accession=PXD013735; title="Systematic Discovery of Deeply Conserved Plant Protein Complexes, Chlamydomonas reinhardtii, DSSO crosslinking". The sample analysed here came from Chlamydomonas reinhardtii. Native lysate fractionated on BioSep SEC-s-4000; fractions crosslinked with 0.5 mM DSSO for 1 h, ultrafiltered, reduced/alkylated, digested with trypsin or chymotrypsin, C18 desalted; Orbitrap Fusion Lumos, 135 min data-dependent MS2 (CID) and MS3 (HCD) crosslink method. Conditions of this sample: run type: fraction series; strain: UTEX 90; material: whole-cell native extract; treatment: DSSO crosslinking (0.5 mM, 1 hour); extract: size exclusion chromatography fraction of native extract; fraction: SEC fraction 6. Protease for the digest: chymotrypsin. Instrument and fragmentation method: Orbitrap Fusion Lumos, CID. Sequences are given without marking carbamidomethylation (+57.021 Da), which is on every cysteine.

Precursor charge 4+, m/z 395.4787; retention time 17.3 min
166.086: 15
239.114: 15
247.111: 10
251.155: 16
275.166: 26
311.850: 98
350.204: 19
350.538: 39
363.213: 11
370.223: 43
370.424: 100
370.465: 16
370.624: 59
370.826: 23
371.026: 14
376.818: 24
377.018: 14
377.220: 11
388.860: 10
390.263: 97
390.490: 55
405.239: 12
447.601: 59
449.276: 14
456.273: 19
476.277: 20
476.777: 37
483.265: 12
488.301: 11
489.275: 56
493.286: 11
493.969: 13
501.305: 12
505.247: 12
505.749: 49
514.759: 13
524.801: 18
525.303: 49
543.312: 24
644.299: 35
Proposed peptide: THIVRDVEKPGSKL
Estimated confidence: 55%
Observed mass: 1577.886 Da
Peak identities:
ion	m/z
b2	239.114
y5++	251.155
y12+++	447.601
y13+++	493.286
y5	501.305